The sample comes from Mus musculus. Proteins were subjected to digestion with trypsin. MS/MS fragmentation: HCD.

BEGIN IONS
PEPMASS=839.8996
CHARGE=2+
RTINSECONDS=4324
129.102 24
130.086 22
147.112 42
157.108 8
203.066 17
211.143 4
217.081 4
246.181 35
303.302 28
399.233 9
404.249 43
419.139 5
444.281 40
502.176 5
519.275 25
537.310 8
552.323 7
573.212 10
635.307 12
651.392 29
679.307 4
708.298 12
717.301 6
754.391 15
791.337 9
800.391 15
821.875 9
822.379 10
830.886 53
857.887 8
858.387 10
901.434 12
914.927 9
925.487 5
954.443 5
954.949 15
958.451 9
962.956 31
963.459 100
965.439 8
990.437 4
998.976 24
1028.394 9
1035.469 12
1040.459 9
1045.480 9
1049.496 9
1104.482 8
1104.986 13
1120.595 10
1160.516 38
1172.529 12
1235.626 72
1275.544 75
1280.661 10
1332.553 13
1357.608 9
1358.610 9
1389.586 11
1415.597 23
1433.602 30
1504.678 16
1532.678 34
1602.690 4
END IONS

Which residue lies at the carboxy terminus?
Lysine, written K.

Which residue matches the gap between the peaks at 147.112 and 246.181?
Peak-to-peak difference 99.069; matches valine (V), residue mass 99.068.

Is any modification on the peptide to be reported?
Yes, the following: methylthio (MMTS) blocking on C7.

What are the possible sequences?
RGPQLVC[Methylthio]TGSDDGTVK (confident)

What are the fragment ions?
147.11 y1
246.18 y2
404.25 y4
519.28 y5
1028.39 y10
552.32 b5
651.39 b6
800.39 b7
901.43 b8
958.45 b9
1045.48 b10
1160.52 b11
1275.54 b12
1332.55 b13
1433.60 b14
717.30 b14++
1532.68 b15
129.10 y1-H2O
130.09 y1-NH3
1504.68 y15-H2O
1415.60 b14-H2O
708.30 b14-H2O++
830.89 parent-H2O++
203.07 internal SD

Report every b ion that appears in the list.
b5, b6, b7, b8, b9, b10, b11, b12, b13, b14 and b15.

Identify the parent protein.
U5 small nuclear ribonucleoprotein 40 kDa protein (Snrnp40, Q6PE01), residues 163 to 178.